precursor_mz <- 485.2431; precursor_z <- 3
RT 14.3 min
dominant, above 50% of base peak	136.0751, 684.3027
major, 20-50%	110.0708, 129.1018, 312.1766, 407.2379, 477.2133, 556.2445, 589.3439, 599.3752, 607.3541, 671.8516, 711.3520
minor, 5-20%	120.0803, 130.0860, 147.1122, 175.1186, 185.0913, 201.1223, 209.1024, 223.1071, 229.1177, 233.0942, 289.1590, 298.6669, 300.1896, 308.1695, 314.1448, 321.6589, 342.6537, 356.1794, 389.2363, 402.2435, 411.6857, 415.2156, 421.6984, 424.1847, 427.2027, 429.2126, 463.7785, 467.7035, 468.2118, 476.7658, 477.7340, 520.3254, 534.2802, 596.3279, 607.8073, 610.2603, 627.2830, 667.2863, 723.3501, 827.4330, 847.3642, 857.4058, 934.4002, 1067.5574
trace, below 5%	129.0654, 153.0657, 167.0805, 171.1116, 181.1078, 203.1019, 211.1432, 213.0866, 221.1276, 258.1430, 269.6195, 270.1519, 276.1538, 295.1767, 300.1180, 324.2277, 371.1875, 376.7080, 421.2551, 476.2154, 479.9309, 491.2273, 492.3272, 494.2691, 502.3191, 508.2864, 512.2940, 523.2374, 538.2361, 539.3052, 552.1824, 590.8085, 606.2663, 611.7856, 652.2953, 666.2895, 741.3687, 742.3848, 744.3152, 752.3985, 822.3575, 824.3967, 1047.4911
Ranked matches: {"HAVVLSYGAEDHR": "99%"}
Mods: none
Chemical formula: C63H96N20O20
Calculated monoisotopic mass: 1452.7110 Da
Matched intensity: 56%
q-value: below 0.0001
Protein: NADPH:adrenodoxin oxidoreductase, mitochondrial (FDXR, P22570)
Taxon: Homo sapiens
Precursor neutral mass: 1452.707 Da
Termini: one end was not made by the enzyme
Identified fragments: 110.0708 [H immonium]; 129.0654 [int GA]; 136.0751 [Y immonium]; 171.1116 [int AV]; 175.1186 [y1]; 181.1078 [a2]; 201.1223 [int LS]; 209.1024 [b2]; 269.6195 [y4-H2O^2]; 295.1767 [b6-H2O^2]; 300.1896 [int VLS]; 308.1695 [b3]; 312.1766 [y2]; 314.1448 [y5^2]; 342.6537 [y6^2]; 376.7080 [b7-H2O^2]; 407.2379 [b4]; 424.1847 [y7^2]; 427.2027 [y3]; 467.7035 [y8^2]; 492.3272 [a5]; 520.3254 [b5]; 538.2361 [y4-H2O]; 556.2445 [y4]; 589.3439 [b6-H2O]; 607.3541 [b6]; 610.2603 [y5-NH3]; 627.2830 [y5]; 666.2895 [y6-H2O]; 684.3027 [y6]; 752.3985 [b7-H2O]; 827.4330 [b8]; 847.3642 [y7]; 934.4002 [y8]; 1047.4911 [y9]

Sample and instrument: Species sampled: Homo sapiens. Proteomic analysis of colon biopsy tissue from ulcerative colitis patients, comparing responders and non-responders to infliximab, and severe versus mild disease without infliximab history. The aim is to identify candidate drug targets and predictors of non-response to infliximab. Sample conditions: material: colon biopsy tissue; clinical group: severe ulcerative colitis; treatment: none (no infliximab history). The peptides result from digestion with trypsin. For these measurements the instrument was Orbitrap Exploris 480 and fragmentation was done by HCD.